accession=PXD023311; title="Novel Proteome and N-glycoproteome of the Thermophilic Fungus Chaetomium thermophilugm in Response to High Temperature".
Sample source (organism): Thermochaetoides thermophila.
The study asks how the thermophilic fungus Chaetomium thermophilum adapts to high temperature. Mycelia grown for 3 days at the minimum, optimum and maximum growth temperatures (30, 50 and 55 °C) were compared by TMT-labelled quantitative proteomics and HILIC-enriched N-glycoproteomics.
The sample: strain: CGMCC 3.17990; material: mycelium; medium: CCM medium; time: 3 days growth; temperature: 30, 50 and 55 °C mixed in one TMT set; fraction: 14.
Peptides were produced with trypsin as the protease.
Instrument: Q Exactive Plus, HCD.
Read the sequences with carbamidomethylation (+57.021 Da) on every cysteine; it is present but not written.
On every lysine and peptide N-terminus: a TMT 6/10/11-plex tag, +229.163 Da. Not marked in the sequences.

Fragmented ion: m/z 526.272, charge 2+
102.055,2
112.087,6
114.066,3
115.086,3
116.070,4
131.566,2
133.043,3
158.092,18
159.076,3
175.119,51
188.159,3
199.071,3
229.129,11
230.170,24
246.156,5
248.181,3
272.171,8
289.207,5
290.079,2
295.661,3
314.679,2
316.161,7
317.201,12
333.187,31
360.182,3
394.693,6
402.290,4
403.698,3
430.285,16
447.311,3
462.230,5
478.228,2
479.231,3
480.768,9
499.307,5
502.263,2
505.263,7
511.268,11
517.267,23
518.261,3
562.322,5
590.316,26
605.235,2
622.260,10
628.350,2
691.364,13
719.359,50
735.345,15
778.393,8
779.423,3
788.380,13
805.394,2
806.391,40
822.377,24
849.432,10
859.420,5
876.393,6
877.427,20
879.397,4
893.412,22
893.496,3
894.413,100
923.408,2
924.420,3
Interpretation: SLCESAR - very high
Formula: C39[13C]4H75N12[15N]O15S; Theoretical neutral mass: 1050.5331 Da; Matched intensity: 63%; Bond coverage: 6 of 6; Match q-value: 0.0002; From protein: Cholesterol oxidase (CTHT_0027980, G0S7F7); Position in protein: 777-783; Precursor neutral mass: 1050.529 Da; Order not fixed by the main ion series: none
Marked peaks: imm(E) 102.055; imm(R-NH3) 112.087; imm(C(cam)) 133.043; y1-NH3 158.092; internal SA 159.076; y1 175.119; y2-NH3 229.129; tag ion 230.170; y2 246.156; a1 289.207; internal CE 290.079; y3-NH3 316.161; b1 317.201; y3 333.187; a2 402.290; b2 430.285; y4 462.230; parent-H2O 2+ 517.267; a3 562.322; b3 590.316; y5-NH3 605.235; y5 622.260; a4 691.364; b4 719.359; y6 735.345; a5 778.393; b5-H2O 788.380; b5 806.391; a6 849.432; b6-H2O 859.420; b6 877.427